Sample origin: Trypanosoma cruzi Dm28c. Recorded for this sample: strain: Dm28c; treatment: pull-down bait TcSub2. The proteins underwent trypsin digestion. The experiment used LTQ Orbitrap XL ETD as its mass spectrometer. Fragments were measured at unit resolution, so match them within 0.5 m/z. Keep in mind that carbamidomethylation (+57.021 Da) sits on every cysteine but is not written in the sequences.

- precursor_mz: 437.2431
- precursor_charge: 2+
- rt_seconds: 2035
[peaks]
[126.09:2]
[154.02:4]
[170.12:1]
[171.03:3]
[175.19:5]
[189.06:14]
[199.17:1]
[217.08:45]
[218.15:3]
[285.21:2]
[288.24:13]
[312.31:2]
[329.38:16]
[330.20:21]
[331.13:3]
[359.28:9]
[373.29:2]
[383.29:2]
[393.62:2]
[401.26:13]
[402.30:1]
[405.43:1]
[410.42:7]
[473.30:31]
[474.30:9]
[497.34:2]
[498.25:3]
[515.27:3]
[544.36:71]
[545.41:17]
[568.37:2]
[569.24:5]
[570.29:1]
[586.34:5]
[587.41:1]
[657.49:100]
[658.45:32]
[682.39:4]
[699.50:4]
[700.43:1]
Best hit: SELANAIR [0.99]
Molecular formula: C36H64N12O13; Intensity explained: 92%; Protein's organism: Trypanosoma cruzi; Observed mass: 872.472 Da
Fragment matches: [(175.19, "y1"), (189.06, "a2"), (217.08, "b2"), (288.24, "y2"), (312.31, "b3-H2O"), (329.38, "y6^2"), (330.20, "b3"), (359.28, "y3"), (401.26, "b4"), (402.30, "b4 isotope"), (473.30, "y4"), (474.30, "y4 isotope"), (498.25, "b5-NH3"), (515.27, "b5"), (544.36, "y5"), (545.41, "y5 isotope"), (568.37, "b6-H2O"), (569.24, "b6-NH3"), (570.29, "b6-NH3 isotope"), (586.34, "b6"), (587.41, "b6 isotope"), (657.49, "y6"), (658.45, "y6 isotope"), (682.39, "b7-NH3"), (699.50, "b7"), (700.43, "b7 isotope")]